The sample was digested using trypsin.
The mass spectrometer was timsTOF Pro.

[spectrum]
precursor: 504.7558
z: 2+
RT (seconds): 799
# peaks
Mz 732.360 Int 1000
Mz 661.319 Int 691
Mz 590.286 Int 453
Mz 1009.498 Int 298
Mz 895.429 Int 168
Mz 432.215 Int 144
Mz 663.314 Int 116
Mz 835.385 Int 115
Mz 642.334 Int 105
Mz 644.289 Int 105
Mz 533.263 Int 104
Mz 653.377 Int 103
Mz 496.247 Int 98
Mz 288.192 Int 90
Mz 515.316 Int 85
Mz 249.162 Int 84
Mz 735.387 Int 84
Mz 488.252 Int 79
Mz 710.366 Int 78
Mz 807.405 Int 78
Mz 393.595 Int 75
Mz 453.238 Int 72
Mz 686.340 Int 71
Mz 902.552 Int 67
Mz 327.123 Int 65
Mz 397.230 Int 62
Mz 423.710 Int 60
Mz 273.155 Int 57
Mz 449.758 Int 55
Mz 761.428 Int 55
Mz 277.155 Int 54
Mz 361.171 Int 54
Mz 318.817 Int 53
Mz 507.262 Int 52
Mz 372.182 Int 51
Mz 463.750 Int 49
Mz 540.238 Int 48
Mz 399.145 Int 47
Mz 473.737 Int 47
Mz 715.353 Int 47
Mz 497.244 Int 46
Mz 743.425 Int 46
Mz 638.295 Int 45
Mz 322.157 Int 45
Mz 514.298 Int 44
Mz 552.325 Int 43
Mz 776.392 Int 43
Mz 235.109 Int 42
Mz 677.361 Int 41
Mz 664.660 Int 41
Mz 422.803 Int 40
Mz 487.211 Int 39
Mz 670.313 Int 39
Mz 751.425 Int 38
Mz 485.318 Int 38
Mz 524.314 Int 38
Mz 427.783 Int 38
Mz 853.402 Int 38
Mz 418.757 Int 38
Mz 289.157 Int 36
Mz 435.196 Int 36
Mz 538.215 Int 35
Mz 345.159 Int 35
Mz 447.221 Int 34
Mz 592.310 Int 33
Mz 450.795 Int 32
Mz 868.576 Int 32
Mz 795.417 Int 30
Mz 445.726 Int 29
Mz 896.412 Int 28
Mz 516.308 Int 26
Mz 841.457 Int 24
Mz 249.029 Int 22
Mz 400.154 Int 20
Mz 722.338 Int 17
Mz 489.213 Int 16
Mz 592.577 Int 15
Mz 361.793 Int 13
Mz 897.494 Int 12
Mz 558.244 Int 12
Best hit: LYAAGTAGER (high)
Elemental formula: C43H69N13O15
Theoretical neutral mass: 1007.5036 Da
Neutral mass: 1007.497 Da
Fragment ions: 249.162 [a2]; 277.155 [b2]; 322.157 [y7-18^2]; 432.215 [y4]; 496.247 [p-17^2]; 533.263 [y5]; 590.286 [y6]; 644.289 [y7-17]; 661.319 [y7]; 732.360 [y8]; 895.429 [y9]